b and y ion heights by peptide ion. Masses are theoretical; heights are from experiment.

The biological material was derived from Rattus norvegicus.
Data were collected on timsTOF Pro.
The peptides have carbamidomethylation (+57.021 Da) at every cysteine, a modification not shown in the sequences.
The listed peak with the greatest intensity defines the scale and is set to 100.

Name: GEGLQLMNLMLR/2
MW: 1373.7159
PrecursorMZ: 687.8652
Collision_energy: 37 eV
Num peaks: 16
244.093 43 b3
288.203 21 y2
357.177 20 b4
419.243 20 y3
485.235 22 b5
532.328 27 y4
598.320 39 b6
646.370 67 y5
729.360 17 b7
777.411 100 y6
890.495 95 y7
956.487 16 b9
1018.554 78 y8
1087.527 18 b10
1131.638 3 y9
1188.659 43 y10

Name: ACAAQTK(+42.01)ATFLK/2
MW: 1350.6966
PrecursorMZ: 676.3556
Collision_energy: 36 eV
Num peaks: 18
232.075 62 b2
260.197 18 y2
303.112 100 b3
374.149 26 b4
407.265 48 y3
502.208 43 b5
508.313 40 y4
579.350 34 y5
603.256 26 b6
749.456 30 y6
773.361 24 b7
844.398 9 b8
850.503 63 y7
945.446 28 b9
978.562 86 y8
1049.599 30 y9
1092.514 22 b10
1120.636 30 y10

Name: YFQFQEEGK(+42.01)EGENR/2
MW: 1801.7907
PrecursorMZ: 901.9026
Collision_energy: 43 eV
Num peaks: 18
289.162 73 y2
311.139 67 b2
418.204 74 y3
439.198 100 b3
475.226 81 y4
586.266 52 b4
604.269 72 y5
714.325 20 b5
774.374 55 y6
831.396 82 y7
843.367 60 b6
960.438 99 y8
972.410 45 b7
1089.481 58 y9
1199.537 54 b9
1217.539 70 y10
1364.608 85 y11
1492.666 32 y12

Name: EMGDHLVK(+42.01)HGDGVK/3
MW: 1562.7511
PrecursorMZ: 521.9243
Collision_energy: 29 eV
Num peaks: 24
261.090 56 b2
303.203 40 y3
318.112 23 b3
391.711 45 y7++
418.230 50 y4
433.139 21 b4
441.246 38 y8++
475.251 76 y5
497.788 58 y9++
566.317 40 y10++
570.198 59 b5
612.310 100 y6
623.831 23 y11++
631.285 25 b11++
652.341 77 y12++
659.796 45 b12++
683.282 19 b6
709.330 48 b13++
717.862 46 y13++
782.350 19 b7
782.416 17 y7
881.484 24 y8
952.456 45 b8
994.568 24 y9

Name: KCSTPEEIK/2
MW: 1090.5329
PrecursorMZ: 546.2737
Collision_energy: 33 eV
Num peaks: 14
260.197 22 y2
289.133 21 b2
376.165 8 b3
389.239 15 y3
477.213 13 b4
518.282 14 y4
574.265 5 b5
615.335 100 y5
703.308 19 b6
716.383 14 y6
803.415 77 y7
832.351 46 b7
945.435 17 b8
963.445 72 y8

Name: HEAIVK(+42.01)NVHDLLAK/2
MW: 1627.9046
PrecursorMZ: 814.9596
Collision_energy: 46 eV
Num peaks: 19
267.109 63 b2
331.234 85 y3
338.146 75 b3
444.318 39 y4
451.230 100 b4
550.298 73 b5
559.345 49 y5
696.404 60 y6
720.404 39 b6
795.472 60 y7
834.447 56 b7
909.515 29 y8
933.515 35 b8
1070.574 81 b9
1079.621 44 y9
1178.689 23 y10
1185.601 58 b10
1298.685 43 b11
1362.810 34 y12

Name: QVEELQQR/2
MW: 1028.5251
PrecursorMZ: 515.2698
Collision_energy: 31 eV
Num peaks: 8
228.134 63 b2
303.178 48 y2
431.236 39 y3
544.320 78 y4
673.363 67 y5
802.405 100 y6
855.421 43 b7
901.474 43 y7

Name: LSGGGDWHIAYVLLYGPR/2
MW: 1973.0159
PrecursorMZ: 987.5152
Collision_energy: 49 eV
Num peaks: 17
329.193 71 y3
487.215 71 b6
492.257 56 y4
605.341 100 y5
673.294 31 b7
718.425 59 y6
810.353 73 b8
817.493 54 y7
923.437 51 b9
980.556 43 y8
994.474 79 b10
1051.594 55 y9
1157.537 37 b11
1164.678 8 y10
1256.606 10 b12
1301.736 48 y11
1369.690 22 b13

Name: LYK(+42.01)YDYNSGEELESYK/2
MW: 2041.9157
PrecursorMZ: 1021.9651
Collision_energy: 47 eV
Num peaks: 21
277.155 45 b2
397.208 40 y3
447.260 100 b3
526.251 51 y4
610.324 22 b4
639.335 39 y5
725.350 50 b5
768.377 31 y6
888.414 63 b6
897.420 41 y7
954.441 25 y8
1002.457 15 b7
1041.474 39 y9
1089.489 47 b8
1146.510 30 b9
1155.516 23 y10
1275.553 11 b10
1318.580 28 y11
1404.595 6 b11
1433.607 5 y12
1596.670 14 y13

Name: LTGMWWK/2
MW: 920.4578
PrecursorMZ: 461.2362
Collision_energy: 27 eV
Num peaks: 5
333.192 28 y2
519.271 59 y3
589.280 57 b5
707.333 33 y5
808.381 100 y6